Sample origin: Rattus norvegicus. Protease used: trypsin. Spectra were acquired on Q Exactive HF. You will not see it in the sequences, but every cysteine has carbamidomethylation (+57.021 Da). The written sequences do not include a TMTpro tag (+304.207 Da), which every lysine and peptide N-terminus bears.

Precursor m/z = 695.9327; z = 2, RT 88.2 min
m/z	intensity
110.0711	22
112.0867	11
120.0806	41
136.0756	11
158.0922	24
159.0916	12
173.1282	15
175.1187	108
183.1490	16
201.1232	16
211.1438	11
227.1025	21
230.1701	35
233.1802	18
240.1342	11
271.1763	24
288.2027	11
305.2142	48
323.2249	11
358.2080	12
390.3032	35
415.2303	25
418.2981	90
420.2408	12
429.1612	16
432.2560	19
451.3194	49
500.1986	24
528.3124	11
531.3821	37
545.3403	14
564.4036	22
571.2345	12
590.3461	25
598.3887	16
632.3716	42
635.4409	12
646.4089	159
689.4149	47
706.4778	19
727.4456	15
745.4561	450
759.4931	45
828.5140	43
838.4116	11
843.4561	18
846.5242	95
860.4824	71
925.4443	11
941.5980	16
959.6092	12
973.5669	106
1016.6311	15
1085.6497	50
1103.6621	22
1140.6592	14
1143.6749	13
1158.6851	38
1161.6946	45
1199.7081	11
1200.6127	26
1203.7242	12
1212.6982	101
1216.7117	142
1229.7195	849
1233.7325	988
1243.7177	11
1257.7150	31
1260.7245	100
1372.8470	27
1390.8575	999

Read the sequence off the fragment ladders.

Taking the precursor at m/z 695.9327 with its charge of 2+, we get a neutral mass of 1389.851 Da.

The y series is read from the C-terminus and starts from water plus a proton (19.018):
y1 175.1187: +156.1009 = R
y2 288.2027: +113.0840 = L/I
y4 432.2560: +144.0533 = tentatively G + S, order unknown
y5 545.3403: +113.0843 = L/I
y6 632.3716: +87.0313 = S
y7 745.4561: +113.0845 = L/I
y8 860.4824: +115.0263 = D
y9 973.5669: +113.0845 = L/I
MH+ minus the last y ion: 417.29 = L/I with the terminal +304.21

For the b series, read from the N-terminus and start from a proton (1.007):
b1 418.2981: +417.2908 = L/I with the terminal +304.21
b2 531.3821: +113.0840 = L/I
b3 646.4089: +115.0268 = D
b4 759.4931: +113.0842 = L/I
b5 846.5242: +87.0311 = S
b6 959.6092: +113.0850 = L/I
b7 1016.6311: +57.0219 = G
b8 1103.6621: +87.0310 = S
The last b ion falls 269.19 short of MH+ minus water, which corresponds to tentatively L/I + R, order unknown

The peptide matched here is LIDISIGSLR; its mass is calculated as 1389.852 Da. These steps cannot tell L from I.

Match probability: 0.99
Ion assignments:
ion	m/z
y1+	175.12
y2+	288.20
y4+	432.26
y5+	545.34
y6+	632.37
y7+	745.46
y8+	860.48
y9+	973.57
b1+	418.30
b2+	531.38
b3+	646.41
b4+	759.49
b5+	846.52
b6+	959.61
b7+	1016.63
b8+	1103.66
y1-NH3+	158.09
y2-NH3+	271.18
y3-NH3+	358.21
y4-NH3+	415.23
y5-NH3+	528.31
y7-H2O+	727.45
y8-NH3+	843.46
b5-H2O+	828.51
b6-H2O+	941.60
b8-H2O+	1085.65
a1+	390.30
p+	1390.86
immonium R-NH3	112.09
cleaved tag	305.21